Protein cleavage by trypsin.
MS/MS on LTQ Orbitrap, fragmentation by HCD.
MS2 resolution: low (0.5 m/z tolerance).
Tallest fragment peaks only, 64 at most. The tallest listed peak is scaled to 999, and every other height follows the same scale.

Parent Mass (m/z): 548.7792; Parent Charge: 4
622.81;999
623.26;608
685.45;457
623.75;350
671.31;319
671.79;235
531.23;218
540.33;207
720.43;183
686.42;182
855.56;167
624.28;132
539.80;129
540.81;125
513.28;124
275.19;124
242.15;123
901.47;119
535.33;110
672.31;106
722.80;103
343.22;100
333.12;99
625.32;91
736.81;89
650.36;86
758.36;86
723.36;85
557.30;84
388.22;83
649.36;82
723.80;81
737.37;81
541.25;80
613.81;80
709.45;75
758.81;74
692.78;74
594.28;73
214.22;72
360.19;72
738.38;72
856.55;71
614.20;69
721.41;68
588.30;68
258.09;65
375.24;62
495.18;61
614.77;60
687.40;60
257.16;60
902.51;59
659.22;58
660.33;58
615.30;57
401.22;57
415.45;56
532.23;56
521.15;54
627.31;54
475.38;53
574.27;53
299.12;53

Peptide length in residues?
Length: 18 residues.

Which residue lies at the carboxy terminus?
Lysine, i.e. K.

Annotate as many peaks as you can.
y2: 275.19
y3: 388.22
b3: 401.22
b4-NH3: 513.28
y4: 535.33
b10-H2O(2+): 613.81
b10(2+): 622.81
y5: 649.36
b11(2+): 671.31
y6: 720.43
y6 iso1: 721.41
b12(2+): 736.81

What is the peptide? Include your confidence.
1. MLREQEREGDPMANFIKK (confidence 0.99)

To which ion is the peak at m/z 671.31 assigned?
The m/z 671.31 peak is b11(2+), meaning the first 11 residues (MLREQEREGDP), charge 2+.

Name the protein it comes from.
BUD13 homolog (BUD13, Q9BRD0), residues 534 to 551.